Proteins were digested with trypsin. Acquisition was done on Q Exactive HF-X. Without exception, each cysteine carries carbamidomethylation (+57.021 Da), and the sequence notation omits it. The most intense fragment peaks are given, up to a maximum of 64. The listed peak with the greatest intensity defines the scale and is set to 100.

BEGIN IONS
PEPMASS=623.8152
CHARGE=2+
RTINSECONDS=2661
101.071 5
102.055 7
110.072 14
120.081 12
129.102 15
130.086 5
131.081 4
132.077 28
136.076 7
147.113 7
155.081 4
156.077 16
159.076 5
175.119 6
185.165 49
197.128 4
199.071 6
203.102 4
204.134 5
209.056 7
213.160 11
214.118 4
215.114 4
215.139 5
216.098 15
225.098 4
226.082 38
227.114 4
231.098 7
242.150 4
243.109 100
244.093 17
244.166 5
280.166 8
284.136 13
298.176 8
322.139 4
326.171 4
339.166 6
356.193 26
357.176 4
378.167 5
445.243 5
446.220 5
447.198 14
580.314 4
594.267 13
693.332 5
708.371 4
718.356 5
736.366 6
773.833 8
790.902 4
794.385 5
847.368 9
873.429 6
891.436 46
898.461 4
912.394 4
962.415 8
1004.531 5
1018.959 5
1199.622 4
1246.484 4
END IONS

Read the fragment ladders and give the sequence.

Precursor: m/z 623.8152; charge: 2+; neutral mass: 1245.616 Da.

The y-ion series, read from the C-terminus, with a start of 19.018 (water plus a proton):
y1 156.077: +137.059 = H
y2 227.114: +71.037 = A
y3 284.136: +57.022 = G
y4 447.198: +163.062 = Y
y5 594.267: +147.069 = F
y6 693.332: +99.065 = V
y7 794.385: +101.053 = T
y8 891.436: +97.051 = P
Step from the last y ion to MH+: 355.19 = a stretch of undetermined residues

The b ladder begins at 1.007 (a proton) and is read from the N-terminus:
b2 243.109: +242.102 = a gap that could be N + Q
b3 356.193: +113.084 = L/I

Result: [242.102 Da]LPTVFYGAH, incomplete where a mass is shown. L = Leu or Ile.

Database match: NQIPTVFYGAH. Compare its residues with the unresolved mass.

- NQ: calculated 242.102, observed 242.102
Total: 1245.614 Da calculated, 1245.616 Da from the precursor.

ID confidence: firm, 99%
Peak annotations: b2 = 243.109, y8 = 891.436, b2-NH3 = 226.082, b3 = 356.193, y1 = 156.077, Imm-H = 110.072, y4 = 447.198, y5 = 594.267, y3 = 284.136, Imm-F = 120.081, internal-PTV = 298.176, internal-PTV-H2O = 280.166, Imm-Y = 136.076, b3-NH3 = 339.166, y8-H2O = 873.429, y7 = 794.385, y8(2+) = 446.220, y6 = 693.332, Imm-Q = 101.071, internal-PTVF = 445.243, a2 = 215.114, b2-H2O = 225.098, internal-QI = 242.150, y2 = 227.114